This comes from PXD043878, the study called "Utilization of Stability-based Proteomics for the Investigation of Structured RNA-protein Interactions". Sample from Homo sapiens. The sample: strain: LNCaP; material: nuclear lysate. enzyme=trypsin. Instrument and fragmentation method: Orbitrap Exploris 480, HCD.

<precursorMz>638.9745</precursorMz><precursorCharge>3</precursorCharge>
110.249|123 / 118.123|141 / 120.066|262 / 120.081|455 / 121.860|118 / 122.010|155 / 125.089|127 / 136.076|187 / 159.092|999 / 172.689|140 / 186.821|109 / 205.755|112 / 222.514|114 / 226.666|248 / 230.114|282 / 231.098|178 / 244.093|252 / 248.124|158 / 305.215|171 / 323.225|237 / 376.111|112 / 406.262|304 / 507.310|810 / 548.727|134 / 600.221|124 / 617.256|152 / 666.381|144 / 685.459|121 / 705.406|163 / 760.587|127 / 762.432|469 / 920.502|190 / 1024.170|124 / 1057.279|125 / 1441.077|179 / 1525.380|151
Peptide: [+304.2071]-TTPTGWTLDQC[+45.9877]IQT
Certainty: probable
Chemical formula: C76[13C]7H132N18[15N]2O27S2 | Calculated monoisotopic mass: 1913.9188 Da | Precursor mass error: -8.9 ppm | Explained intensity: 51% | Backbone bonds with an ion: 6 of 13 | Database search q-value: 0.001 | Species: Homo sapiens | Neutral mass: 1913.902 Da | Cleavage: one end was not made by the enzyme | Order not fixed by the main ion series: P3-T4, W6-I12
Ions assigned: 120.066 [y1], 159.092 [immonium W], 230.114 [y2-H2O], 231.098 [y2-NH3], 244.093 [int. DQ], 248.124 [y2], 305.215 [intact tag], 406.262 [b1], 507.310 [b2], 705.406 [b4], 762.432 [b5]